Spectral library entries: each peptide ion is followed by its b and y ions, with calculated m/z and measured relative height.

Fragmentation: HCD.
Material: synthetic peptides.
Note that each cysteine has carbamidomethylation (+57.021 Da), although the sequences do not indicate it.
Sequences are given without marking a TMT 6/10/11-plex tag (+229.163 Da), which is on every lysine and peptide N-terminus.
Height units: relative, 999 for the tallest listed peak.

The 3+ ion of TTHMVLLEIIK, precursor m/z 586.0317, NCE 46
- [569.324,999] "b3"
- [285.166,839] "b3^2+"
- [350.686,470] "b4^2+"
- [376.276,460] "y1"
- [432.266,370] "b2"
- [489.360,360] "y2"
- [400.220,220] "b5^2+"
- [700.365,200] "b4"
- [602.444,140] "y3"
- [731.486,120] "y4"
- [331.218,70] "b1"
- [799.433,70] "b5"
- [844.570,50] "y5"
- [456.762,40] "b6^2+"
- [912.517,20] "b6"
- [957.655,10] "y6"

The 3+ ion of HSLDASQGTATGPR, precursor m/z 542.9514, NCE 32
- [341.690,999] "b4^2+"
- [659.347,969] "y7"
- [377.208,490] "b5^2+"
- [682.372,380] "b4"
- [753.409,280] "b5"
- [787.406,270] "y8"
- [501.278,260] "y5"
- [430.241,230] "y4"
- [602.326,210] "y6"
- [420.724,180] "b6^2+"
- [840.441,180] "b6"
- [454.261,150] "b2"
- [329.193,140] "y3"
- [874.438,140] "y9"
- [567.345,110] "b3"
- [367.229,100] "b1"
- [513.264,100] "b8^2+"
- [484.754,80] "b7^2+"
- [227.634,60] "b2^2+"
- [284.176,60] "b3^2+"
- [945.475,50] "y10"
- [1060.502,40] "y11"
- [272.172,30] "y2"
- [968.500,30] "b7"
- [175.119,20] "y1"
- [394.206,20] "y8^2+"
- [563.788,20] "b9^2+"
- [1025.521,20] "b8"
- [437.723,10] "y9^2+"

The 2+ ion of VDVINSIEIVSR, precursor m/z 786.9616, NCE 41
- [444.266,999] "b2"
- [175.119,450] "y1"
- [543.334,430] "b3"
- [857.493,400] "b6"
- [1129.658,360] "y10"
- [1099.620,340] "b8"
- [474.303,320] "y4"
- [656.418,310] "b4"
- [770.461,260] "b5"
- [329.239,240] "b1"
- [1244.684,220] "y11"
- [1030.589,170] "y9"
- [917.505,160] "y8"
- [262.151,110] "y2"
- [803.462,110] "y7"
- [361.219,100] "y3"
- [970.577,90] "b7"
- [603.346,60] "y5"
- [716.430,60] "y6"
- [1212.704,30] "b9"

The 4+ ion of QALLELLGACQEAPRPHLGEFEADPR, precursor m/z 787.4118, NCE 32
- [272.172,999] "y2"
- [784.477,330] "b5"
- [959.159,230] "b24^3+"
- [897.561,220] "b6"
- [1068.998,170] "y19^2+"
- [655.434,100] "b4"
- [542.350,90] "b3"
- [1004.968,70] "y17^2+"
- [1010.645,60] "b7"
- [175.119,50] "y1"
- [924.953,50] "y16^2+"
- [796.402,40] "y14^2+"
- [860.924,40] "y15^2+"
- [1040.487,40] "y18^2+"
- [1067.666,40] "b8"
- [1125.540,40] "y20^2+"
- [1138.703,40] "b9"
- [760.884,30] "y13^2+"
- [897.137,30] "b22^3+"
- [1057.573,30] "b17^2+"
- [429.266,20] "b2"
- [805.100,20] "b20^3+"
- [940.517,20] "b15^2+"
- [358.229,10] "b1"
- [920.411,10] "y8"
- [920.816,10] "b23^3+"
- [1182.082,10] "y21^2+"

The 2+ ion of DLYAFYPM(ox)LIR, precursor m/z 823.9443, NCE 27
- [345.197,999] "b1"
- [458.281,755] "b2"
- [175.119,707] "y1"
- [621.345,658] "b3"
- [1002.513,609] "b6"
- [839.450,585] "b5"
- [692.382,536] "b4"
- [645.375,244] "y5"
- [1026.544,244] "y8"
- [808.439,219] "y6"
- [1189.607,171] "y9"
- [955.507,146] "y7"
- [1302.692,122] "y10"
- [288.203,73] "y2"
- [401.287,73] "y3"
- [1246.602,49] "b8"
- [1472.770,49] "b10"

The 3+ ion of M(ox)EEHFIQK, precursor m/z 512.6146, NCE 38
- [504.334,999] "y2"
- [386.678,859] "b4^2+"
- [617.418,619] "y3"
- [376.276,460] "y1"
- [635.291,280] "b3"
- [764.487,200] "y4"
- [772.350,170] "b4"
- [460.213,150] "b5^2+"
- [506.248,90] "b2"
- [451.276,50] "y5^2+"
- [252.671,20] "y2^2+"
- [309.213,20] "y3^2+"
- [377.206,20] "b1"
- [516.755,20] "b6^2+"
- [382.747,10] "y4^2+"
- [515.798,10] "y6^2+"
- [580.319,10] "y7^2+"
- [919.418,10] "b5"

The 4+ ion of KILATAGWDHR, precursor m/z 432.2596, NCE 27
- [557.373,999] "b7^2+"
- [493.344,929] "b5^2+"
- [442.820,759] "b4^2+"
- [312.178,709] "y2"
- [427.205,460] "y3"
- [528.863,460] "b6^2+"
- [407.302,380] "b3^2+"
- [335.656,360] "y5^2+"
- [670.306,340] "y5"
- [307.146,170] "y4^2+"
- [613.284,160] "y4"
- [350.760,150] "b2^2+"
- [371.175,120] "y6^2+"
- [175.119,110] "y1"
- [156.593,100] "y2^2+"
- [741.343,90] "y6"
- [707.927,80] "b9^2+"
- [214.106,70] "y3^2+"
- [421.699,30] "y7^2+"
- [294.218,20] "b1^2+"
- [517.973,20] "b10^3+"
- [650.413,20] "b8^2+"
- [842.390,10] "y7"

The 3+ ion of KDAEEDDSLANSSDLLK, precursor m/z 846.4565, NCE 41
- [631.319,999] "b7^2+"
- [376.276,789] "y1"
- [351.731,679] "b2^2+"
- [489.360,400] "y2"
- [674.835,390] "b8^2+"
- [573.806,380] "b6^2+"
- [602.444,270] "y3"
- [451.771,200] "b4^2+"
- [516.292,140] "b5^2+"
- [702.455,120] "b2"
- [387.250,80] "b3^2+"
- [804.503,80] "y5"
- [1261.631,80] "b7"
- [587.428,60] "b1"
- [717.471,60] "y4"
- [731.377,60] "b9^2+"
- [891.535,60] "y6"
- [294.218,50] "b1^2+"
- [1005.578,50] "y7"
- [902.535,40] "b4"
- [1076.615,40] "y8"
- [1146.604,40] "b6"
- [766.896,30] "b10^2+"
- [1348.663,30] "b8"
- [773.492,20] "b3"
- [1031.577,20] "b5"
- [503.293,10] "y7^2+"

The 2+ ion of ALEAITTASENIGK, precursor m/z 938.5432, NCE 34
- [614.371,999] "b4"
- [543.334,939] "b3"
- [727.455,769] "b5"
- [433.297,749] "y2"
- [1149.631,639] "y9"
- [301.207,599] "b1"
- [414.291,480] "b2"
- [876.499,400] "y6"
- [660.424,370] "y4"
- [947.536,370] "y7"
- [828.503,350] "b6"
- [1048.584,350] "y8"
- [376.276,290] "y1"
- [1333.752,260] "y11"
- [546.381,250] "y3"
- [1262.715,230] "y10"
- [789.467,180] "y5"
- [1000.588,140] "b8"
- [1462.795,140] "y12"
- [1087.620,120] "b9"
- [1216.662,110] "b10"
- [1330.705,110] "b11"
- [1443.789,90] "b12"
- [1575.879,80] "y13"
- [1500.811,30] "b13"

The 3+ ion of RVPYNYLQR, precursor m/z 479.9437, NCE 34
- [511.785,999] "b6^2+"
- [175.119,809] "y1"
- [568.327,809] "b7^2+"
- [430.253,619] "b5^2+"
- [416.262,589] "y3"
- [632.356,559] "b8^2+"
- [693.368,559] "y5"
- [579.325,509] "y4"
- [193.639,360] "b1^2+"
- [303.178,270] "y2"
- [953.484,200] "y7"
- [373.232,130] "b4^2+"
- [856.431,120] "y6"
- [477.246,100] "y7^2+"
- [243.174,80] "b2^2+"
- [386.271,60] "b1"
- [859.499,60] "b5"
- [290.166,50] "y4^2+"
- [1022.562,50] "b6"
- [291.700,40] "b3^2+"
- [1135.646,40] "b7"
- [1052.552,30] "y8"

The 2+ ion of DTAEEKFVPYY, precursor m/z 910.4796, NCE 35
- [640.350,999] "b7^2+"
- [689.885,849] "b8^2+"
- [566.816,380] "b6^2+"
- [442.197,150] "y3"
- [345.197,140] "b1"
- [345.145,110] "y2"
- [646.325,100] "b4"
- [775.367,90] "b5"
- [1279.693,80] "b7"
- [819.943,70] "b10^2+"
- [1132.625,60] "b6"
- [446.245,50] "b2"
- [517.282,50] "b3"
- [1378.762,50] "b8"
- [738.411,40] "b9^2+"
- [541.266,20] "y4"
- [1045.592,20] "y6"

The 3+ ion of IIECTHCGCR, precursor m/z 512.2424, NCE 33
- [552.202,999] "y4"
- [585.381,430] "b3"
- [689.261,430] "y5"
- [345.134,350] "y5^2+"
- [392.171,330] "y3"
- [456.338,290] "b2"
- [745.412,250] "b4"
- [846.459,250] "b5"
- [343.254,180] "b1"
- [790.308,110] "y6"
- [175.119,100] "y1"
- [596.736,100] "y9^2+"
- [475.673,90] "y7^2+"
- [492.263,90] "b6^2+"
- [395.658,80] "y6^2+"
- [572.278,70] "b7^2+"
- [1079.382,50] "y8"
- [540.194,40] "y8^2+"
- [680.804,40] "b9^2+"
- [950.339,40] "y7"
- [600.789,20] "b8^2+"
- [1192.466,20] "y9"
- [335.150,10] "y2"
- [983.518,10] "b6"

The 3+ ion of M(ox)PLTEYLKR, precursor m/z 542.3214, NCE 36
- [624.879,999] "y8^2+"
- [404.766,749] "y4^2+"
- [175.119,460] "y1"
- [377.206,180] "b1"
- [1248.751,120] "y8"
- [725.923,90] "b8^2+"
- [817.433,70] "b5"
- [469.287,60] "y5^2+"
- [1038.615,60] "y6"
- [323.234,40] "y3^2+"
- [519.811,40] "y6^2+"
- [587.342,40] "b3"
- [688.390,40] "b4"
- [808.524,30] "y4"
- [1151.699,30] "y7"
- [266.692,20] "y2^2+"
- [937.567,20] "y5"